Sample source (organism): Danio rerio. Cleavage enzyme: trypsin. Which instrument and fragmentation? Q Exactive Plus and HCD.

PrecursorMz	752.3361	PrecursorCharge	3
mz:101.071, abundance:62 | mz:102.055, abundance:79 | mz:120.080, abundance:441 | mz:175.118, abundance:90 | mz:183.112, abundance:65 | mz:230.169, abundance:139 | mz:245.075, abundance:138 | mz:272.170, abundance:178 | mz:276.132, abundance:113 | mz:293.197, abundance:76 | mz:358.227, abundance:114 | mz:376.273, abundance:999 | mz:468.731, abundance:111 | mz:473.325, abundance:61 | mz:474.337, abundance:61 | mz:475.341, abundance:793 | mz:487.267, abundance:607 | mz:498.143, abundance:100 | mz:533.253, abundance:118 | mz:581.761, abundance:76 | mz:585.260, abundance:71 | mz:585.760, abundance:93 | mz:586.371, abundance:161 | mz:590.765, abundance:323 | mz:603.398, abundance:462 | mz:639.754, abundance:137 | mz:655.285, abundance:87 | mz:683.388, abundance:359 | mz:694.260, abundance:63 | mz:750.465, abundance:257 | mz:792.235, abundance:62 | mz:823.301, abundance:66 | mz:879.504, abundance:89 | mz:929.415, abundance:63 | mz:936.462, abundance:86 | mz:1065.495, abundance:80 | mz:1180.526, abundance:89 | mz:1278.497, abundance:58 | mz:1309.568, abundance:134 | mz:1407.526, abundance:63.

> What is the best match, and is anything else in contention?
[TMT6plex]-QEPVS[Phospho]S[Phospho]DEDEFQVK[TMT6plex]
Estimated confidence: 99%

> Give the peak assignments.
376.273 -> y1+ | 475.341 -> y2+ | 487.267 -> b2+ | 603.398 -> y3+ | 120.080 -> imm. F | 683.388 -> b4+ | 750.465 -> y4+ | 586.371 -> y3-NH3+ | 230.169 -> whole tag | 245.075 -> internal-DE | 358.227 -> b1+ | 276.132 -> internal-FQ | 879.504 -> y5+ | 102.055 -> imm. E | 101.071 -> imm. Q | 1278.497 -> b9-H3PO4+

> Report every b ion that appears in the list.
b1, b2 and b4.